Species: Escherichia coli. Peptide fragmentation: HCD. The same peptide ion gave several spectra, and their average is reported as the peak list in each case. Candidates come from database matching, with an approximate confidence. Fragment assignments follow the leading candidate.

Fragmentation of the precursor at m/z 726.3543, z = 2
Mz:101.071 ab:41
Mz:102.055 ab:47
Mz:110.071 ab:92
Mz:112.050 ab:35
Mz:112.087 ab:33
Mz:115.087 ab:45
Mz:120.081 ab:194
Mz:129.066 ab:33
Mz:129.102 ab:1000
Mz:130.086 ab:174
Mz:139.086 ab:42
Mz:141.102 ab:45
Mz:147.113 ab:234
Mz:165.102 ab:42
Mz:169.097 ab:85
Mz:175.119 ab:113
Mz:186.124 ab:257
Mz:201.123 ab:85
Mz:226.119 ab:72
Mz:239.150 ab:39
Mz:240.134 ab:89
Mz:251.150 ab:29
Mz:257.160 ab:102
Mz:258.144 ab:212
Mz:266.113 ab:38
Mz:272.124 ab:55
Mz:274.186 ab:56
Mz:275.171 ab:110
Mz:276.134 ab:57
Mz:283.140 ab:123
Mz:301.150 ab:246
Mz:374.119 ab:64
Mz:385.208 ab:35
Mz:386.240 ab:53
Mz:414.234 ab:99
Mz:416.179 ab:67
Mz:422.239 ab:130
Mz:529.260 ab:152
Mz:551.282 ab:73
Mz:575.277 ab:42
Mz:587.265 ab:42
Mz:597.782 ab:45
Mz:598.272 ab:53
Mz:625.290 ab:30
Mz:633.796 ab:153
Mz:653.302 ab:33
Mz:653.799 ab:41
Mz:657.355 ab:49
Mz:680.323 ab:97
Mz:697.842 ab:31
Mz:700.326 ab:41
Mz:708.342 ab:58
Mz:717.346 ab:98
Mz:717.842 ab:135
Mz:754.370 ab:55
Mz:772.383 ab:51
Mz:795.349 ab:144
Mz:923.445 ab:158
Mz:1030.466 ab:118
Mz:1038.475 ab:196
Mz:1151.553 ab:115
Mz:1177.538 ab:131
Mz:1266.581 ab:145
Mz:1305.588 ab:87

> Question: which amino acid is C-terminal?
K (lysine).

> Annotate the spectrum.
y1 = 147.113, y2 = 275.171, y3 = 422.239, y4 = 551.282, y5 = 680.323, y6 = 795.349, y7 = 923.445, y8 = 1038.475, y9 = 1151.553, y10 = 1266.581, y10²⁺ = 633.796, y11²⁺ = 697.842, b2 = 186.124, b3 = 301.150, b4 = 414.234, b5 = 529.260, b6 = 657.355, b7 = 772.383, b9 = 1030.466, b10 = 1177.538, b11 = 1305.588, b11²⁺ = 653.302, y1-H2O = 129.102, y1-NH3 = 130.086, y2-H2O = 257.160, y2-NH3 = 258.144, b2-NH3 = 169.097, b3-H2O = 283.140, b7-H2O = 754.370, a4 = 386.240, precursor-H2O²⁺ = 717.346, precursor-NH3²⁺ = 717.842, FQ internal = 276.134, DEE internal = 374.119, imm Q = 101.071, imm E = 102.055, imm F = 120.081, b11²⁺ iso1 = 653.799

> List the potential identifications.
GKDLDKDEEFQK
Assignment confidence: 99%

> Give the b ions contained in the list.
b2, b3, b4, b5, b6, b7, b9, b10 and b11.

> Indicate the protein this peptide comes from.
Anaerobic C4-dicarboxylate transporter DcuB (dcuB, P0ABN9), residues 197 to 208.

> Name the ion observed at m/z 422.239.
The annotation at m/z 422.239 is y3, which stands for the last 3 residues (FQK), charge 1+.